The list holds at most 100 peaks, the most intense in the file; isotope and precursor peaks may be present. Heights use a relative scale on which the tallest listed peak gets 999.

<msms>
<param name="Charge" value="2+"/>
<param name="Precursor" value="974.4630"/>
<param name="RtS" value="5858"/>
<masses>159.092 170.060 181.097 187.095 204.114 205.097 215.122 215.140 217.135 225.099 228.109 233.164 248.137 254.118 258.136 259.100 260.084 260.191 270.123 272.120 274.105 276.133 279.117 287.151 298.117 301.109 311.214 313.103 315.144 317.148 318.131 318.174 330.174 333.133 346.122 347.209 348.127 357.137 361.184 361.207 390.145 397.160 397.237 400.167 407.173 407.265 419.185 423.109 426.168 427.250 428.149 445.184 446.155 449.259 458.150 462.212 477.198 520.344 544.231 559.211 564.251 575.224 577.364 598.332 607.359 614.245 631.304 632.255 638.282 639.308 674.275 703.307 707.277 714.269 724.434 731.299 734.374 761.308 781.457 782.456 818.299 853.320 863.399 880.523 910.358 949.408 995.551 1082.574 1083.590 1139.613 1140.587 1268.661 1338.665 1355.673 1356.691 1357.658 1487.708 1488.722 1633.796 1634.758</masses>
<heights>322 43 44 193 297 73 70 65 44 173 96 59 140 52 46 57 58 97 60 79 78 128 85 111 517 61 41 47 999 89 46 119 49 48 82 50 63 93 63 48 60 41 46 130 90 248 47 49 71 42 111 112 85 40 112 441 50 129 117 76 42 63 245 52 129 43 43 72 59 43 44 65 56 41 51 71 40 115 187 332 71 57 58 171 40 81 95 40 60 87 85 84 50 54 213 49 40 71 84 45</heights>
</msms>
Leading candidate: WQFMSEGSDVGFGIFLK - secure, 99%
Modifications: none | Elemental formula: C92H130N20O25S | Precursor mass error: -6.3 ppm | Explained intensity: 41% | Protein: SEC14-like protein 2 (Sec14l2, Q99MS0) | Residues: 305-321 | Species: Rattus norvegicus | Precursor neutral mass: 1946.911 Da
Fragment annotation: imm. W = 159.092 | y2 = 260.191 | a2 = 287.151 | b2-NH3 = 298.117 | b2 = 315.144 | internal VGFG = 361.184 | internal QFM = 407.173 | y3 = 407.265 | b3-NH3 = 445.184 | b3 = 462.212 | y4 = 520.344 | y5 = 577.364 | y6 = 724.434 | y7 = 781.457 | y8 = 880.523 | y9 = 995.551 | y10 = 1082.574 | y11 = 1139.613 | y12 = 1268.661 | y13-NH3 = 1338.665 | y13 = 1355.673 | y15 = 1633.796

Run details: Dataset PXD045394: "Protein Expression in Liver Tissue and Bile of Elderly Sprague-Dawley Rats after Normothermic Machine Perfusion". The sample was obtained from Rattus norvegicus. The sample: strain: Sprague-Dawley; material: liver tissue. Proteins were subjected to digestion with trypsin. Instrument for these spectra: impact II.